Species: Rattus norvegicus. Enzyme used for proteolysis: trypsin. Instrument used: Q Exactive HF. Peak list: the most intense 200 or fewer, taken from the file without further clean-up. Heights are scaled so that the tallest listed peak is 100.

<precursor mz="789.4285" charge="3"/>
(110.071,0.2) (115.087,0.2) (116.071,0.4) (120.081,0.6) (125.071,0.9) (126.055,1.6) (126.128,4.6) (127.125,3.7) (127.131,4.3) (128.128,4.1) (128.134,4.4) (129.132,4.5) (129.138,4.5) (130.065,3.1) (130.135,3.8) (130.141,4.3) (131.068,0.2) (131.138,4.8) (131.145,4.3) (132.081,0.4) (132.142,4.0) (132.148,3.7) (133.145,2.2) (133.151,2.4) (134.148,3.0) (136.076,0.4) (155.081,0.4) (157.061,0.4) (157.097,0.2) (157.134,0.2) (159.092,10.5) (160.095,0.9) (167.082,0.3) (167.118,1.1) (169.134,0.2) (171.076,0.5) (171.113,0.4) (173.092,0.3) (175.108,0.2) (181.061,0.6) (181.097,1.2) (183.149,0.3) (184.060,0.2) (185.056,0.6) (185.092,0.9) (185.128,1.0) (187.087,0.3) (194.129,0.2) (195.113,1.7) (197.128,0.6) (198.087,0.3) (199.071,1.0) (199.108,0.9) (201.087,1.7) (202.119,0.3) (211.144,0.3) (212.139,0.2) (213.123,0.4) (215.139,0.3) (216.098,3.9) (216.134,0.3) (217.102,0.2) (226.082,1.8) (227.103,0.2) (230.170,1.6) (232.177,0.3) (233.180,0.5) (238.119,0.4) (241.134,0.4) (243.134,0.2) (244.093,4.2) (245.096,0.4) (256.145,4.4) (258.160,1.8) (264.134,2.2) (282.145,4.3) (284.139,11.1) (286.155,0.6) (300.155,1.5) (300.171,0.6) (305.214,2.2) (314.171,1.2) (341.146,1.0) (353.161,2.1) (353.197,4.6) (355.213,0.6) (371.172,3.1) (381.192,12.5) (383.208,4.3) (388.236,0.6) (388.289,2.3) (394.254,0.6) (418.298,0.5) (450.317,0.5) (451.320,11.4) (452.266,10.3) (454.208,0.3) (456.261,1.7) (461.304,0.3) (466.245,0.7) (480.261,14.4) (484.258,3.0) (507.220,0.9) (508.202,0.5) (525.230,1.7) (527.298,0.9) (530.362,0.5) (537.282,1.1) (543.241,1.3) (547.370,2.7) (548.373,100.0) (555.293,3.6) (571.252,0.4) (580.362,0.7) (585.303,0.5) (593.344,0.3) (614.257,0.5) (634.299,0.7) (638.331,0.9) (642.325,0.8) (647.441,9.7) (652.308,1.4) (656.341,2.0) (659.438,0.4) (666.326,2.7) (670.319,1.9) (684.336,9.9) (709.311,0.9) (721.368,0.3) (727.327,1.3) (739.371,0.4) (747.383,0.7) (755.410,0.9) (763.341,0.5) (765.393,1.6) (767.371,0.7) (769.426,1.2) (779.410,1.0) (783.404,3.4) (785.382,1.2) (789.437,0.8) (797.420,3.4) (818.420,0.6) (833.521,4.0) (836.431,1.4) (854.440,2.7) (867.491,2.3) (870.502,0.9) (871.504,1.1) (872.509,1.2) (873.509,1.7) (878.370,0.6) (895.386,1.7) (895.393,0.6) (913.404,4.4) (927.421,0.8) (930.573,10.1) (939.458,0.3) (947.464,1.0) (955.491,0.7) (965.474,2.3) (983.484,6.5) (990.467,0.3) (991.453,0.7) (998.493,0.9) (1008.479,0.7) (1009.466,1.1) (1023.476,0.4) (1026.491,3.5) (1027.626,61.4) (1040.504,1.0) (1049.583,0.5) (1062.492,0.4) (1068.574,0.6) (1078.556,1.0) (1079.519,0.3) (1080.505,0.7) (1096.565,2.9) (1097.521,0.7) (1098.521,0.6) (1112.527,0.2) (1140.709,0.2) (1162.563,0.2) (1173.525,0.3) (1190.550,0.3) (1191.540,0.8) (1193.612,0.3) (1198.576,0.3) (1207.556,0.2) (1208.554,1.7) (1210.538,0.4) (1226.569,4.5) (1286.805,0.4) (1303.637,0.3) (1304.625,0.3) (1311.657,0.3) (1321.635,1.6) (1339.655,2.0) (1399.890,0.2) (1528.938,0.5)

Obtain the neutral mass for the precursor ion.
In daltons, 2365.264, from (m/z − 1.00728) × 3.

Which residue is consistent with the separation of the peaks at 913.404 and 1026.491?
The spacing of 113.087 matches leucine or isoleucine (L/I), whose residue mass is 113.084.

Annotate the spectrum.
126.128 = tag reporter | 127.125 = tag reporter | 127.131 = tag reporter | 128.128 = tag reporter | 128.134 = tag reporter | 129.132 = tag reporter | 129.138 = tag reporter | 130.135 = tag reporter | 130.141 = tag reporter | 131.138 = tag reporter | 131.145 = tag reporter | 132.142 = tag reporter | 132.148 = tag reporter | 133.145 = tag reporter | 133.151 = tag reporter | 134.148 = tag reporter | 157.097 = internal-PS-CO | 157.134 = internal-LA-CO | 159.092 = W immonium | 160.095 = W immonium 13C | 167.082 = internal-PS-H2O | 167.118 = internal-PP-CO | 169.134 = internal-VP-CO | 171.113 = internal-PT-CO | 173.092 = internal-AE-CO | 181.097 = internal-PT-H2O | 183.149 = internal-IP-CO | 185.092 = internal-PS | 185.128 = internal-LA | 195.113 = internal-PP | 197.128 = internal-VP | 199.108 = internal-PT | 201.087 = internal-AE | 211.144 = internal-IP | 215.139 = internal-EI-CO | 216.098 = a2 | 217.102 = a2 13C | 226.082 = b2-H2O | 227.103 = internal-EP | 243.134 = internal-EI | 244.093 = b2 | 245.096 = b2 13C | 256.145 = internal-PW-CO | 258.160 = internal-WV-CO | 282.145 = internal-PTT-H2O | 284.139 = internal-PW | 286.155 = internal-WV | 300.155 = internal-PTT | 300.171 = internal-WL | 305.214 = cleaved tag | 314.171 = internal-LAE | 341.146 = b3 | 353.161 = internal-PSW-H2O | 371.172 = internal-PSW | 381.192 = internal-PPW | 383.208 = internal-PWV | 451.320 = y1 | 480.261 = internal-PPWV | 484.258 = internal-PSWL | 525.230 = b5-H2O | 530.362 = y2-H2O | 543.241 = b5 | 548.373 = y2 | 555.293 = internal-PSWLA | 647.441 = y3 | 670.319 = internal-PTTPSW | 684.336 = internal-PSWLAE | 709.311 = b7-H2O | 727.327 = b7 | 833.521 = y4 | 895.386 = b8-H2O | 913.404 = b8 | 930.573 = y5 | 998.493 = a9 | 1008.479 = b9-H2O | 1009.466 = b9-NH3 | 1026.491 = b9 | 1027.626 = y6 | 1079.519 = b10-H2O | 1080.505 = b10-NH3 | 1097.521 = b10 | 1098.521 = b10 13C | 1140.709 = y7 | 1198.576 = a11 | 1208.554 = b11-H2O | 1226.569 = b11 | 1311.657 = a12 | 1321.635 = b12-H2O | 1339.655 = b12

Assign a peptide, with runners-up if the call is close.
NEPTTPSWLAEIPPWVPK(tmtpro)
Posterior probability: 99%

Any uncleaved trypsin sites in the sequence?
Missed sites: 0.

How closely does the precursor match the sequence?
Computed m/z 789.4287, giving -0.3 ppm error.